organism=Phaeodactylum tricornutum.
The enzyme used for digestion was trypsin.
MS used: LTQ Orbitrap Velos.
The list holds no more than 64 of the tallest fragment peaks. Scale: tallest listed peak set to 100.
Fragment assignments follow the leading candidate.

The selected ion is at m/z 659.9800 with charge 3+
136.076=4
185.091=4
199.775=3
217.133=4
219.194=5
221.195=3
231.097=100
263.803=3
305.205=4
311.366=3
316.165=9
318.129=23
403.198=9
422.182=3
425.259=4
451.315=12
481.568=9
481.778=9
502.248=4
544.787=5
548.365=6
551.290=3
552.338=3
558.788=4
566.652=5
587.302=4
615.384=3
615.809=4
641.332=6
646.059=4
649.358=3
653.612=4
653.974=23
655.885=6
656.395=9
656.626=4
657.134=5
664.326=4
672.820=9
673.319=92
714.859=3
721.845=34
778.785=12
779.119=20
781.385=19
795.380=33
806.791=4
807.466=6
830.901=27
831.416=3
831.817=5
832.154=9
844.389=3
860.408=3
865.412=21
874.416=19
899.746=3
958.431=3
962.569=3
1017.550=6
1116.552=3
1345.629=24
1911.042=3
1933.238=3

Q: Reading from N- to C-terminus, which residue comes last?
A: The residue is aspartate (D).

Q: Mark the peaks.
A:
231.10  y2
673.32  b10²⁺
721.85  b11²⁺
795.38  b12²⁺
830.90  b13²⁺
1345.63  b10
653.97  prec-H2O³⁺
318.13  y3
865.41  b14-H2O²⁺
874.42  b14²⁺
316.17  internal-PFA
403.20  internal-PFAS
558.79  b7²⁺
615.81  b9²⁺
587.30  b8²⁺
185.09  internal-SP
664.33  b10-H2O²⁺
502.25  b6²⁺
1116.55  b7

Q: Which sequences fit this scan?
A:
1. [iTRAQ8plex]-HLM[Oxidation]EDGLGGDPFASPD, 0.90
2. [iTRAQ8plex]-H[Oxidation]LMEDGLGGDPFASPD, 0.05